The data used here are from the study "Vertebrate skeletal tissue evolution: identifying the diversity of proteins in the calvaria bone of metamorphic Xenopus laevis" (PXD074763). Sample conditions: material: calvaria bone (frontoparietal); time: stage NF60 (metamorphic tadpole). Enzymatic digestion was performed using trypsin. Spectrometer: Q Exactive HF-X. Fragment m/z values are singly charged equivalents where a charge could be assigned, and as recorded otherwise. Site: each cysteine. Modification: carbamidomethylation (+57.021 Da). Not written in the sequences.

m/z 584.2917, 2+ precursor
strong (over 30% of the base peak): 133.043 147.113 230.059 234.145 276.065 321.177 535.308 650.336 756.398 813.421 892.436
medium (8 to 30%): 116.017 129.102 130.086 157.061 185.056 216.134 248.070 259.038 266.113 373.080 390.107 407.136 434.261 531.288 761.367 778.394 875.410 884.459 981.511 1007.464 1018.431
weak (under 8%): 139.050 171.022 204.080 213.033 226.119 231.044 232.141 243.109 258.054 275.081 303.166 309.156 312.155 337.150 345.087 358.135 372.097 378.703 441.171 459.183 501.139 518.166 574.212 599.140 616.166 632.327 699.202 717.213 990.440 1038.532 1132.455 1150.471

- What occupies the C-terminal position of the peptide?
  Arginine (R).

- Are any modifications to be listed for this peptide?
  No, there is none to report.

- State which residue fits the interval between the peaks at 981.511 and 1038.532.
  The observed gap, 57.021, agrees with the residue mass of glycine (G), 57.021.

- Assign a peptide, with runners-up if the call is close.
  1) EGPAGPQGLEGR (confidence 0.99)

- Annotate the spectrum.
  813.421 -> y8; 756.398 -> y7; 266.113 -> b3-H2O; 981.511 -> y10; 531.288 -> y5; 884.459 -> y9; 378.703 -> y7^2+; 337.150 -> b4-H2O; 226.119 -> internal GPA; 232.141 -> y2; 1038.532 -> y11

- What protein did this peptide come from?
  Fibrillar collagen NC1 domain-containing protein (XELAEV_18032976mg, A0A974HDI8), residues 473 to 484 (not unique: other genes encoding it, 1).